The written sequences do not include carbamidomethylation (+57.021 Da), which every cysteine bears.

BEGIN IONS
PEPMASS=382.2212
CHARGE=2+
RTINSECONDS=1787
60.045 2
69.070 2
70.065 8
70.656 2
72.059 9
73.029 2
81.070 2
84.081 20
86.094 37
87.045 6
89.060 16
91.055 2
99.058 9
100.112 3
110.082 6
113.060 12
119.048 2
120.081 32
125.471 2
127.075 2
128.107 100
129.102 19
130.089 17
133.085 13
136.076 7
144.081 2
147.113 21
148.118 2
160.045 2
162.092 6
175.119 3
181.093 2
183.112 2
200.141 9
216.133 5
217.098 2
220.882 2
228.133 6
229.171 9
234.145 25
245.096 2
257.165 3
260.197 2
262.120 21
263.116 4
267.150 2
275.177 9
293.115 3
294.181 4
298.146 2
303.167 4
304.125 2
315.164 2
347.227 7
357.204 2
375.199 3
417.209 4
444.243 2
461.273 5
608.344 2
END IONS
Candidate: KSSGGLSK (confidence 90%)
Formula: C31H58N10O12
Calculated mass: 762.4236 Da
Precursor mass error: +5.6 ppm
Bond coverage: 5 of 7
Source protein: Outer dynein arm-docking complex subunit 4 (Odad4, Q9D4B2)
Residues: 556-563
Protein's organism: Mus musculus
Observed mass: 762.428 Da
Fragment annotation: L/I immonium (86.094); y2 (234.145); y1 (147.113); K-NH3 immonium (84.081); y1-H2O (129.102); y1-NH3 (130.089); y3 (347.227); internal-GGL (228.133); b2 (216.133); y5 (461.273); b5 (417.209); b3 (303.167); internal-SGGL (315.164); S immonium (60.045); y5-NH3 (444.243); y1 iso1 (148.118)

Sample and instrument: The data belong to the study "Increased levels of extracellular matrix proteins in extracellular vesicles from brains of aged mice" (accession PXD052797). The sample originates from Mus musculus. The sample: strain: C57BL/6J; material: brain extracellular vesicles. Enzyme: trypsin. The experiment used Q Exactive HF as its mass spectrometer.